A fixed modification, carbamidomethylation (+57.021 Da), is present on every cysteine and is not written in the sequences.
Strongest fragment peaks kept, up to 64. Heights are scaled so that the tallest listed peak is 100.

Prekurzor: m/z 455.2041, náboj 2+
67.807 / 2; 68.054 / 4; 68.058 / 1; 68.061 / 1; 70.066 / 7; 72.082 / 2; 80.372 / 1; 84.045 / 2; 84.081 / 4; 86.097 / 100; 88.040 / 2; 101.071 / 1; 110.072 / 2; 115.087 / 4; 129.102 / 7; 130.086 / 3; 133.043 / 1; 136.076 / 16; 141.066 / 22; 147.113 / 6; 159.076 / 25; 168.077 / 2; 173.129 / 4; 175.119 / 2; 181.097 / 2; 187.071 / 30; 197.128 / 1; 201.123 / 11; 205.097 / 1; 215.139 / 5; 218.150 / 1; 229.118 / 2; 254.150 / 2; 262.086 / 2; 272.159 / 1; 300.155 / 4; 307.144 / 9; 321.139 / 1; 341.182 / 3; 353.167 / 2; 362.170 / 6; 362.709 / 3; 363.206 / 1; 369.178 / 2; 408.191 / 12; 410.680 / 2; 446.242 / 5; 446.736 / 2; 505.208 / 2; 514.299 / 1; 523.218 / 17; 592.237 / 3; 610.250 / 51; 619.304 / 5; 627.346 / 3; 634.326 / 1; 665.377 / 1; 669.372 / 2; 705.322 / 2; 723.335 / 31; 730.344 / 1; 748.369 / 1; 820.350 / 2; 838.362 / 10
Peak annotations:
ion	m/z
y1	147.113
y2	307.144
y3	408.191
y4	523.218
y5	610.250
y6	723.335
y6++	362.170
y7	838.362
b2	187.071
b3	300.155
y1-H2O	129.102
y1-NH3	130.086
y4-H2O	505.208
y5-H2O	592.237
y6-H2O	705.322
y6-H2O++	353.167
y7-H2O	820.350
y7-H2O++	410.680
b4-H2O	369.178
a2	159.076
a3	272.159
internal-LS-CO	173.129
internal-LS	201.123
internal-DL	229.118
internal-TC	262.086
imm. K-NH3	84.081
imm. L/I	86.097
imm. D	88.040
imm. C(cam)	133.043
Peptide candidates:
1) ADLSDTCK, probability 99%
Modifications: only the fixed ones; Calculated monoisotopic mass: 908.3909 Da; Precursor mass error: +3.0 ppm; Explained intensity: 75%; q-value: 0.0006; Species: Pristionchus pacificus; Observed mass: 908.394 Da; Stretches of unproven order: none

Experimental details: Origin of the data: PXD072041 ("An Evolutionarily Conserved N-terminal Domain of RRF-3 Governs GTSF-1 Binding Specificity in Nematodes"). The study covers Caenorhabditis briggsae and Pristionchus pacificus. Recorded for this sample: material: whole animals (gravid adults); genotype: wild type; treatment: IgG control (rabbit IgG); time: adult; extract: immunoprecipitation. Digestion: trypsin. MS/MS on Q Exactive Plus, fragmentation by HCD.